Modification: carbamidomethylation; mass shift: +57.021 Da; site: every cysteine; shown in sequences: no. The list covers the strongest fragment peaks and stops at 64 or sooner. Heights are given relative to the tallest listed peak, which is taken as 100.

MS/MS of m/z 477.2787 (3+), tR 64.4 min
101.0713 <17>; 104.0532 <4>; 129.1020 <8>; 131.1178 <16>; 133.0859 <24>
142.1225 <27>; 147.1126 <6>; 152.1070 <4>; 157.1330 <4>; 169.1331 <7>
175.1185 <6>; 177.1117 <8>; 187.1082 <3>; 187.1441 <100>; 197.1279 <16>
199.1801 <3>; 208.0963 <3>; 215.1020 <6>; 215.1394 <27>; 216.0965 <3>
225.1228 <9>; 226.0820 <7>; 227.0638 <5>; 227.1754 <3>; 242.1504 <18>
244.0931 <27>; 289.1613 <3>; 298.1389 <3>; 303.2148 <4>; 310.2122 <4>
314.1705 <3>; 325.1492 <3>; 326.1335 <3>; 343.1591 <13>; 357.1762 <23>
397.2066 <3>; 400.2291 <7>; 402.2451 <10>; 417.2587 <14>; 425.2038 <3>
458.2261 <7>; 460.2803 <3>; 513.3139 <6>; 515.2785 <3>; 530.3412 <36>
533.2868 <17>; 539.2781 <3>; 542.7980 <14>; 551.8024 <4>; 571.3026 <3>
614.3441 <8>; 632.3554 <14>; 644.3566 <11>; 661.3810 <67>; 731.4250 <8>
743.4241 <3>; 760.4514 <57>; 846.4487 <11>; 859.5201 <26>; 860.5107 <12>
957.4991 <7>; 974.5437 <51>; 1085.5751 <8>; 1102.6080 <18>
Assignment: ITLQDVVMLNRK (confident)
PTMs: none
Calculated monoisotopic mass: 1428.8123 Da
Precursor error: +1.4 ppm
Share of listed intensity explained: 73%
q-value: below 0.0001
Protein match: Ras GTPase-activating-like protein IQGAP1 (DPMN_106592, A0A9D4K591)
Position in protein: 1047-1058
Order not shown by the fragments: I1-T2
Assigned peaks: 147.1126 is y1 | 303.2148 is y2 | 417.2587 is y3 | 530.3412 is y4 | 661.3810 is y5 | 760.4514 is y6 | 859.5201 is y7 | 974.5437 is y8 | 1102.6080 is y9 | 551.8024 is y9^2+ | 215.1394 is b2 | 571.3026 is b5 | 129.1020 is y1-H2O | 400.2291 is y3-NH3 | 513.3139 is y4-NH3 | 644.3566 is y5-NH3 | 743.4241 is y6-NH3 | 1085.5751 is y9-NH3 | 542.7980 is y9-H2O^2+ | 197.1279 is b2-H2O | 310.2122 is b3-H2O | 187.1441 is a2 | 187.1082 is internal-DV-CO | 215.1020 is internal-DV | 216.0965 is internal-QD-CO | 242.1504 is internal-LQ | 244.0931 is internal-QD | 314.1705 is internal-DVV | 343.1591 is internal-QDV | 357.1762 is internal-LQD | 458.2261 is internal-TLQD | 515.2785 is internal-MLNR | 101.0713 is Imm-Q | 104.0532 is Imm-M

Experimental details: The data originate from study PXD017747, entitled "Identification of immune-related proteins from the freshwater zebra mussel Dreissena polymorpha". The biological source of the sample is Dreissena polymorpha. The protease here was trypsin. Spectrometer: Q Exactive HF.